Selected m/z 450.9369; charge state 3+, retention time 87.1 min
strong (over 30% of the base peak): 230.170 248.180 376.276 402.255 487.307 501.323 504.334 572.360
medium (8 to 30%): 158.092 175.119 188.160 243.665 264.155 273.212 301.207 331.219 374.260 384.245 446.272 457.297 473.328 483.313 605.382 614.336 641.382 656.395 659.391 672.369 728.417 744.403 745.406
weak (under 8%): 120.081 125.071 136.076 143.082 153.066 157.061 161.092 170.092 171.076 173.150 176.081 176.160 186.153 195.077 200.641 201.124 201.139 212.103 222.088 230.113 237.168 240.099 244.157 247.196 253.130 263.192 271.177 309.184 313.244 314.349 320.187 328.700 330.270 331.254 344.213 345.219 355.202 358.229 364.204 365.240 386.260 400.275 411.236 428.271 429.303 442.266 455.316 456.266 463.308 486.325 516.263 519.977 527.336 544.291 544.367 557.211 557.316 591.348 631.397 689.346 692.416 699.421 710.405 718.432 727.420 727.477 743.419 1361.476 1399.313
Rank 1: (tmt)-ATVASSTQK(tmt)
Reliability: firm, 99%
Elemental formula: C52[13C]8H105N13[15N]2O19; Monoisotopic mass: 1349.7920 Da; Precursor error: -2.3 ppm; Backbone bonds with an ion: 8 of 8; Protein match: Septin-9 (SEPTIN9, Q9UHD8); Location: 54-62; Organism: Homo sapiens; Order not fixed by the main ion series: none
Fragment assignments: 201.12 (TV internal), 212.10 (TQ-H2O internal), 230.11 (TQ internal), 230.17 (tag ion), 244.16 (y2-NH3²⁺), 273.21 (a1), 301.21 (b1), 374.26 (a2), 376.28 (y1), 384.25 (b2-H2O), 402.26 (b2), 473.33 (a3), 483.31 (b3-H2O), 486.33 (y2-H2O), 487.31 (y2-NH3), 501.32 (b3), 504.33 (y2), 544.37 (a4), 572.36 (b4), 605.38 (y3), 631.40 (a5), 641.38 (b5-H2O), 659.39 (b5), 692.42 (y4), 728.42 (b6-H2O)

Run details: Sample origin: Homo sapiens. The sample: material: lung tissue; clinical group: never-smoker lung adenocarcinoma without EGFR or ALK alteration; extract: tryptic peptides, high-pH reversed-phase fraction, global proteome; fraction: 1. Peptides were generated by digestion with trypsin. The fragmentation method was HCD, and the measurements were made on Q Exactive.